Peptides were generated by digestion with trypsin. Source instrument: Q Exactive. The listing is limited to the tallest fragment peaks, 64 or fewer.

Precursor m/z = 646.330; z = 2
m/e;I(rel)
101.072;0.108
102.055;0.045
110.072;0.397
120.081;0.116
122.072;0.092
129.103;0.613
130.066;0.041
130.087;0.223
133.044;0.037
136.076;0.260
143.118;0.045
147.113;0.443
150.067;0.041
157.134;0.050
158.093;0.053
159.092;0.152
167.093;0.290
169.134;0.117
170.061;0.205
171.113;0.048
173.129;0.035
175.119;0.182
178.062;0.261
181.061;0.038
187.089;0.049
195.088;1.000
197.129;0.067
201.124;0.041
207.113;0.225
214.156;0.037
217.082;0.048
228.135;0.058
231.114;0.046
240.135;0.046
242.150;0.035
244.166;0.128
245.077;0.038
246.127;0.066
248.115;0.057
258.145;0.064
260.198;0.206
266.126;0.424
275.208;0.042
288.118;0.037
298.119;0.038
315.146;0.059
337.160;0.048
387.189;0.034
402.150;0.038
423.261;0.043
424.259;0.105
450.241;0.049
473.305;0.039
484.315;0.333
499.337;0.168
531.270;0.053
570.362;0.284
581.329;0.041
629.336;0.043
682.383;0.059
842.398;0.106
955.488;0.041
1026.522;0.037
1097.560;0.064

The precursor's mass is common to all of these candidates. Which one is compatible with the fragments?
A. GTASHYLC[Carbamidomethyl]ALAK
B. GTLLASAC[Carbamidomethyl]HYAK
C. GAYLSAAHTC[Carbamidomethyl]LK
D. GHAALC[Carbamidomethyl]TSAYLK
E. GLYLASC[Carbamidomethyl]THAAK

D

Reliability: firm
Annotation: [(110.072, "imm H"), (129.103, "y1-H2O"), (130.087, "y1-NH3"), (133.044, "imm C(cam)"), (136.076, "imm Y"), (147.113, "y1"), (167.093, "a2"), (195.088, "b2"), (248.115, "b3-H2O"), (260.198, "y2"), (266.126, "b3"), (337.160, "b4"), (423.261, "y3"), (450.241, "b5"), (581.329, "y5"), (682.383, "y6"), (842.398, "y7"), (955.488, "y8"), (1026.522, "y9"), (1097.560, "y10")]